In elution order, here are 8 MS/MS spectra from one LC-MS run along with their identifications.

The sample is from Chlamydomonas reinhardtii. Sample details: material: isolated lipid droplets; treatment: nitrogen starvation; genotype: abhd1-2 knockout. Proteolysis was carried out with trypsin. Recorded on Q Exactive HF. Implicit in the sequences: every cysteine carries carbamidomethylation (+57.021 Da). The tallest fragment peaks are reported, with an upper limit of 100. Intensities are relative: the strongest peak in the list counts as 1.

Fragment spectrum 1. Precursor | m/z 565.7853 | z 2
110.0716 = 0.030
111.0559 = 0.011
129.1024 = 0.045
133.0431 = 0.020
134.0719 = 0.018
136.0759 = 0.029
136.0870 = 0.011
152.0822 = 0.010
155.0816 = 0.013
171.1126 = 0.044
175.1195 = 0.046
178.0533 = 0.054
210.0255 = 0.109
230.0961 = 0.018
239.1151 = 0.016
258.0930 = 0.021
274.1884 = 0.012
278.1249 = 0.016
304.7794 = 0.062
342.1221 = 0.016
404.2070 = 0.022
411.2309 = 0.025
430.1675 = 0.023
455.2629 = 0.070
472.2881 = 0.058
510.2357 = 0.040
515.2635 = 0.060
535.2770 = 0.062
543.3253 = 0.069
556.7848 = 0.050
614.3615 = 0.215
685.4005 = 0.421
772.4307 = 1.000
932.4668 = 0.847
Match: TPCSAAAPTVR 99%
Ion assignments:
133.04  immonium C(cam)
171.11  a2
175.12  y1
230.10  int. PC-CO
258.09  int. PC
274.19  y2
455.26  y4-NH3
472.29  y4
515.26  y10^2+
543.33  y5
556.78  precursor-H2O^2+
614.36  y6
685.40  y7
772.43  y8
932.47  y9

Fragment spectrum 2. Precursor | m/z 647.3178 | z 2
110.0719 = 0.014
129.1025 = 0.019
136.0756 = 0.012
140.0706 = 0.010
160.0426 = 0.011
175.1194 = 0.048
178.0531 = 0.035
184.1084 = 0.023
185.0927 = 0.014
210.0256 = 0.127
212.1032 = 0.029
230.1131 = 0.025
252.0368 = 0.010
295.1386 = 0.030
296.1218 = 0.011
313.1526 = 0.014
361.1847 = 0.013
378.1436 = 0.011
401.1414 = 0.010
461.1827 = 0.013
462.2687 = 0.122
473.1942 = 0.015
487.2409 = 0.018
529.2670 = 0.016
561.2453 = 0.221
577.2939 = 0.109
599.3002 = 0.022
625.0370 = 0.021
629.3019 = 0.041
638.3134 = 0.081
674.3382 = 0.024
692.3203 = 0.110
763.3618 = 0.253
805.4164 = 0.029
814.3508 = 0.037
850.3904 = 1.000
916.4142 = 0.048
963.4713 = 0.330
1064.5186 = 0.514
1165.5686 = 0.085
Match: QTTLSADDSTVR 99%
Ion assignments:
175.12  y1
212.10  b2-H2O
230.11  b2
313.15  b3-H2O
462.27  y4
577.29  y5
638.31  precursor-H2O^2+
692.32  y6
763.36  y7
814.35  b8-H2O
850.39  y8
963.47  y9
1064.52  y10
1165.57  y11

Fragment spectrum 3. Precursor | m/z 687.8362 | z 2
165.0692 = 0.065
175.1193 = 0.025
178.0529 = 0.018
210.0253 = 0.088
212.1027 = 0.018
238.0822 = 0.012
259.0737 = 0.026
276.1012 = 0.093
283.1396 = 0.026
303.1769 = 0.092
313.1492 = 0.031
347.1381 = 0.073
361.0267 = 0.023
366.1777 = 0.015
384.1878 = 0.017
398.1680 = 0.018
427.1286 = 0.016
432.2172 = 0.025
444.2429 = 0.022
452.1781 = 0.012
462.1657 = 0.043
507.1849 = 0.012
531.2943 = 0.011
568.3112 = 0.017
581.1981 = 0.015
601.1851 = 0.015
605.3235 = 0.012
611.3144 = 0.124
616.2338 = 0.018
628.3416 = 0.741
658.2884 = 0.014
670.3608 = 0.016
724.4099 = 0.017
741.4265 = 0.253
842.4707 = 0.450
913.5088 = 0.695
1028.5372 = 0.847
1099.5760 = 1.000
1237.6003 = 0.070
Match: M[+15.9949]QADATLPVEQR 99%
Ion assignments:
175.12  y1
212.10  b2-CH4SO
259.07  b2-NH3
276.10  b2
283.14  b3-CH4SO
303.18  y2
347.14  b3
398.17  b4-CH4SO
432.22  y3
462.17  b4
531.29  y4
611.31  y5-NH3
616.23  b6-H2O
628.34  y5
741.43  y6
842.47  y7
913.51  y8
1028.54  y9
1099.58  y10

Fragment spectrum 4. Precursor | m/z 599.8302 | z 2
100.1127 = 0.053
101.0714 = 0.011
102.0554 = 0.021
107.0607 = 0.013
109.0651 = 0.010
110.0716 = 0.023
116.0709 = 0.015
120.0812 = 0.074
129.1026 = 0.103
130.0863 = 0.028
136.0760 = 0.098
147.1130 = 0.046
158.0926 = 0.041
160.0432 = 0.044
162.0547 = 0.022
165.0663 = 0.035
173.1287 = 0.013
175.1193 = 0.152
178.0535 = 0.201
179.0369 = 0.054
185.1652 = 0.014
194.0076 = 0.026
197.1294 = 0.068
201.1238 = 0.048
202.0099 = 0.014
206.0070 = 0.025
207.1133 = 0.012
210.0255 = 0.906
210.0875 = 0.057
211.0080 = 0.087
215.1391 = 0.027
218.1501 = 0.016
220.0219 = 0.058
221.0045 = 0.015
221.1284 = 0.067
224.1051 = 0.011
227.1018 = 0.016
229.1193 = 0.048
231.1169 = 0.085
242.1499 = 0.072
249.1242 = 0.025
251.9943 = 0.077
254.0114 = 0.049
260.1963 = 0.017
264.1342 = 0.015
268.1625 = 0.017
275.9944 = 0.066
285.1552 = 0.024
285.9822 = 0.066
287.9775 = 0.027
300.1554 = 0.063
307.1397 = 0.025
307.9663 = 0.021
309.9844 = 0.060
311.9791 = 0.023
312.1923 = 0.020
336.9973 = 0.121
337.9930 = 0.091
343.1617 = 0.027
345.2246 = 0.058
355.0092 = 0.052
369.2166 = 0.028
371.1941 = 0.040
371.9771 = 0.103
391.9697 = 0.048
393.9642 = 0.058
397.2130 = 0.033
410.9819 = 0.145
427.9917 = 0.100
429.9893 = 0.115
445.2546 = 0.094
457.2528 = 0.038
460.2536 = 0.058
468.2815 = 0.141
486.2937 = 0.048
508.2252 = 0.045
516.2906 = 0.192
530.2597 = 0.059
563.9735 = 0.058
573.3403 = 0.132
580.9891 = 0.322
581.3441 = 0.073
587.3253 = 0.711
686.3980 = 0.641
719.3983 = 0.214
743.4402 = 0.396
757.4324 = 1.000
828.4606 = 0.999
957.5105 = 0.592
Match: AAVEAAVAAAQAR 99%
Ion assignments:
101.07  immonium Q
102.06  immonium E
158.09  y1-NH3
175.12  y1
201.12  int. VE-CO
229.12  int. VE
242.15  b3
300.16  int. AVE
371.19  b4
445.25  y4
516.29  y5
587.33  y6
686.40  y7
757.43  y8
828.46  y9
957.51  y10

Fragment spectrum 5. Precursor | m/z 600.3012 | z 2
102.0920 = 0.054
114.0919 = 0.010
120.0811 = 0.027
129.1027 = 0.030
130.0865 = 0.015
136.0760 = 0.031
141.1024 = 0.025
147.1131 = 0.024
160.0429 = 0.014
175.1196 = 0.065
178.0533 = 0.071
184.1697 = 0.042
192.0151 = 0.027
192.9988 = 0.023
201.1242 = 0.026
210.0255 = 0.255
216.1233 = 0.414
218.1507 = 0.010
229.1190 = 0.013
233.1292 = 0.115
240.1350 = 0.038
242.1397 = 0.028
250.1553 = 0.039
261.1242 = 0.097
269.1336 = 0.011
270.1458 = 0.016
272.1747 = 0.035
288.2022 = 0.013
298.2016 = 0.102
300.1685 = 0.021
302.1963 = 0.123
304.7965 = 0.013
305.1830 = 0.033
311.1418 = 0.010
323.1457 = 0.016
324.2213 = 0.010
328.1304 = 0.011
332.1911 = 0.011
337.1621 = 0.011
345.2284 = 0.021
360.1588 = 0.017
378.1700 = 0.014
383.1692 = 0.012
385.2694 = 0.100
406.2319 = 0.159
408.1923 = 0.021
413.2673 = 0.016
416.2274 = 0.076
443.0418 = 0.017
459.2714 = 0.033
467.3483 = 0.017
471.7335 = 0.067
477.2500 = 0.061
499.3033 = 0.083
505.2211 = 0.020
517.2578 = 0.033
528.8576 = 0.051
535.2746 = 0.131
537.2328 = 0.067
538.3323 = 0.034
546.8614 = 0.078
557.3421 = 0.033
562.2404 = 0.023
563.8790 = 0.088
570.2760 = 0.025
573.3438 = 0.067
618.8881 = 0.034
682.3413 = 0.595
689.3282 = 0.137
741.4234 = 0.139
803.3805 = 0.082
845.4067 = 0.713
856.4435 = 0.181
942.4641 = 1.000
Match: GSIPYFETSAK 99%
Ion assignments:
120.08  immonium F
129.10  y1-H2O
130.09  y1-NH3
136.08  immonium Y
147.11  y1
201.12  y2-NH3
218.15  y2
233.13  int. PY-CO
240.14  b3-H2O
261.12  int. PY
305.18  y3
311.14  int. YF
360.16  int. FET-H2O
378.17  int. FET
406.23  y4
408.19  int. PYF
471.73  y8^2+
535.27  y5
537.23  int. PYFE
682.34  y6
845.41  y7
942.46  y8

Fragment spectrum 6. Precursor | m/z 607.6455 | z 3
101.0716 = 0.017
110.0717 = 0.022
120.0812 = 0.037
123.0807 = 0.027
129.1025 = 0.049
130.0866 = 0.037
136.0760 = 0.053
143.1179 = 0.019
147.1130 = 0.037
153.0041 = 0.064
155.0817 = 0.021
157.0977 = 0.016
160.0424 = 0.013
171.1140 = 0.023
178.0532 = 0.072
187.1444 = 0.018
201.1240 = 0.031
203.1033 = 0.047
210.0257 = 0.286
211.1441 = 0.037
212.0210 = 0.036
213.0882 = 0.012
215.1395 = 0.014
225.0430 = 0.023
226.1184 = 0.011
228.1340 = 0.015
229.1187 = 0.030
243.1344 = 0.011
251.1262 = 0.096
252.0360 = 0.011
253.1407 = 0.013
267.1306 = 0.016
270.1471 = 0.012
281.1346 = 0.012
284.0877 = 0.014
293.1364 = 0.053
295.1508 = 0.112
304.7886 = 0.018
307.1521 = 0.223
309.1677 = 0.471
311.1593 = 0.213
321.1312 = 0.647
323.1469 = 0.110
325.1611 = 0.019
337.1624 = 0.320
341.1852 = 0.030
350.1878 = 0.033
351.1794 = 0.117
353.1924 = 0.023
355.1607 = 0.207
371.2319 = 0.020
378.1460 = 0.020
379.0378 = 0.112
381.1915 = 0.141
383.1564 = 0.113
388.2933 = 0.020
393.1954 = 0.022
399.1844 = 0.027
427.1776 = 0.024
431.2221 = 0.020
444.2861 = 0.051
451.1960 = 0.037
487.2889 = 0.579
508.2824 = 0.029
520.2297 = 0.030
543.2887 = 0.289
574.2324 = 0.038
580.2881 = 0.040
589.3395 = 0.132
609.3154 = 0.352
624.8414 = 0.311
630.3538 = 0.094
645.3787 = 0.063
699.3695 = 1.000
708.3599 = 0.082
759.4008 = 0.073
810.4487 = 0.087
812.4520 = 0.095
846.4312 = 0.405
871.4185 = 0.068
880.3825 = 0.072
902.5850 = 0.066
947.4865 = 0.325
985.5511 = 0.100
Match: TTLDSLTAATSENQQLK 90%
Ion assignments:
101.07  immonium Q
129.10  y1-H2O
130.09  y1-NH3
147.11  y1
203.10  b2
371.23  y3-NH3
630.35  y5
759.40  y6
846.43  y7
947.49  y8

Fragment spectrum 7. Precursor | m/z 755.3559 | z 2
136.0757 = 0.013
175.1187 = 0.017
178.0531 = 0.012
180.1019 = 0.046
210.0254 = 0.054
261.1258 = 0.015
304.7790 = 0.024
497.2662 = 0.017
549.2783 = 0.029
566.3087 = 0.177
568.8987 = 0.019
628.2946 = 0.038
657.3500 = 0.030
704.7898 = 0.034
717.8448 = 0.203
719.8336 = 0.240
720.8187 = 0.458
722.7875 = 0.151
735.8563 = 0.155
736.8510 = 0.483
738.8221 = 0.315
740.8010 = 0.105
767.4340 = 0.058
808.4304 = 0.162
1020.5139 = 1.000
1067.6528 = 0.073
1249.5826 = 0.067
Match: LM[+15.9949]NDPDLEPFFR 90%
Ion assignments:
175.12  y1
261.13  b2
549.28  y4-NH3
566.31  y4
808.43  y6
1020.51  y8
1249.58  y10

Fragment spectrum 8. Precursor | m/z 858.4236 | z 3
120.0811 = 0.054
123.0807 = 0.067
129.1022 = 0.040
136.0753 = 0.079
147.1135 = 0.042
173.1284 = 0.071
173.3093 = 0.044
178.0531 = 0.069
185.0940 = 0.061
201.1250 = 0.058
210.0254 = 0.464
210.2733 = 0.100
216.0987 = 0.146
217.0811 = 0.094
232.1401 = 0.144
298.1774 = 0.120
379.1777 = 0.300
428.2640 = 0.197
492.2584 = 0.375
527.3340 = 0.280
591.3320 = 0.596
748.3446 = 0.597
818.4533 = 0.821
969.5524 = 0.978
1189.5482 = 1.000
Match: TPVGTYEFGATTVSESQNLVLM[+15.9949]GR 90%
Ion assignments:
120.08  immonium F
136.08  immonium Y
173.13  int. TV-CO
201.13  int. TV
216.10  int. SQ
217.08  int. SE
232.14  y2
298.18  b3
379.18  y3
428.26  y4-CH4SO
492.26  y4
591.33  y5
748.34  b7
818.45  y7
969.55  y9-CH4SO